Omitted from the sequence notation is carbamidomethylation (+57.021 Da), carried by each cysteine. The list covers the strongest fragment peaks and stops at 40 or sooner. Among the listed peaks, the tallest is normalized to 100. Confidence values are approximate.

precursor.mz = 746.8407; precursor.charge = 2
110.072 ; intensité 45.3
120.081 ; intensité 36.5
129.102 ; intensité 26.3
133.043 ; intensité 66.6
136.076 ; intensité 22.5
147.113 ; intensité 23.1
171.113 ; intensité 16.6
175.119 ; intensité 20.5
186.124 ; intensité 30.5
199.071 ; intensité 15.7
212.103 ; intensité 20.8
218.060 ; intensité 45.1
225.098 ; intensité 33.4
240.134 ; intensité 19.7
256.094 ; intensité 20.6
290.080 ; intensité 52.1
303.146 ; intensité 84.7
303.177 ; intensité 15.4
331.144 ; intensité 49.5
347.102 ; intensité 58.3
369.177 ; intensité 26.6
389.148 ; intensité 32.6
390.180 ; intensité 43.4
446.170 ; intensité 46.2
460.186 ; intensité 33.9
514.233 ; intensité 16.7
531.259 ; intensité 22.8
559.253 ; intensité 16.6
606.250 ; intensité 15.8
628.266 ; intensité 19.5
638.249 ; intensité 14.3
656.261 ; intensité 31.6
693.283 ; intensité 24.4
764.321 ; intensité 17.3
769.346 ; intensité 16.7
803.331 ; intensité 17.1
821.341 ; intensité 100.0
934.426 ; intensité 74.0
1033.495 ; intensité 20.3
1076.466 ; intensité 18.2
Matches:
1) IGCEVIGASTDSHF - very strong, 99%
Mods: only the fixed ones
Monoisotopic mass: 1491.6664 Da
Error: +0.3 ppm
Intensity explained: 73%
Bond coverage: 10 of 13
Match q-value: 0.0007
Order taken from the database: I1-G2, T10-D11, H13-F14
Fragment matches: 821.341: y8, 303.146: y2, 934.426: y9, 133.043: imm(C(cam)), 347.102: internal GCE, 290.080: internal CE, 331.144: b3, 446.170: internal GCEV, 110.072: imm(H), 218.060: internal GC, 390.180: y3, 120.081: imm(F), 460.186: b4, 225.098: internal SH, 389.148: internal CEV, 693.283: y6, 531.259: a5, 1033.495: y10, 764.321: y7, 803.331: y8-H2O, 171.113: b2, 559.253: b5, 606.250: y5

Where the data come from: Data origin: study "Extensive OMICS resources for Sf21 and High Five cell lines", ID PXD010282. The study covers Spodoptera frugiperda and Trichoplusia ni. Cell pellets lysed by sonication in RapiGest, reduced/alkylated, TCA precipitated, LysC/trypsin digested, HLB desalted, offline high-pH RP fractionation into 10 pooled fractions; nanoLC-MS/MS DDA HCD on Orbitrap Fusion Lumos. Recorded for this sample: strain: Sf21; material: cells; extract: tryptic peptides, high pH reversed-phase prefractionated; method: MaxQuant Andromeda peak list, HCD FTMS. Protease for the digest: trypsin. Charge deconvolution was applied to those fragments whose charge was readable.